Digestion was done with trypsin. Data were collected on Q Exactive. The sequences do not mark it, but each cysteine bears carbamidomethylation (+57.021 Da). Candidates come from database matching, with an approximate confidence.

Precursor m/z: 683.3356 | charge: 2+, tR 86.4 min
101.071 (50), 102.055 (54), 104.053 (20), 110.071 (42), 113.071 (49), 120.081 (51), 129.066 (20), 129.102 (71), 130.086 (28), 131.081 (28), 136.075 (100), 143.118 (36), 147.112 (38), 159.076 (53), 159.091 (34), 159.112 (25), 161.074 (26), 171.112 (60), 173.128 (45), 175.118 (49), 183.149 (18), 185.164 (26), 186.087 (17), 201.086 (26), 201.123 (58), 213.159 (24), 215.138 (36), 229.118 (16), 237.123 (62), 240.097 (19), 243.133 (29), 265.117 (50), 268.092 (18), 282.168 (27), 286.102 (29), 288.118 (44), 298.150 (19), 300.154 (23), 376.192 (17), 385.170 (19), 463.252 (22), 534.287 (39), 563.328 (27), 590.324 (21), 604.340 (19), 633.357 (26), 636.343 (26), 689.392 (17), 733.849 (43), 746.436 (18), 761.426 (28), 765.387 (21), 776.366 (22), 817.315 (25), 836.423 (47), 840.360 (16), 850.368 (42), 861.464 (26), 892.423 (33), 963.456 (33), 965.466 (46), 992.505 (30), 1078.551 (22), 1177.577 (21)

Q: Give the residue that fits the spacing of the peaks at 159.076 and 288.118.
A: Delta = 129.042; match: glutamate (E) (residue mass 129.043).

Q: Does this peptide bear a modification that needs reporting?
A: Negative.

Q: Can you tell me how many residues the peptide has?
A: Peptide length = 12 residues.

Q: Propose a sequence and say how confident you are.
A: SAELEAESNLFR
How sure: 99%

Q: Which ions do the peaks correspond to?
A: 175.118 = y(1); 636.343 = y(5); 765.387 = y(6); 836.423 = y(7); 965.466 = y(8); 1078.551 = y(9); 159.076 = b(2); 288.118 = b(3); 131.081 = a(2); 102.055 = imm. E; 120.081 = imm. F

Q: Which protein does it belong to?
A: Ras association domain family member 6 (rassf6, A0A671VXJ3), residues 148 to 159.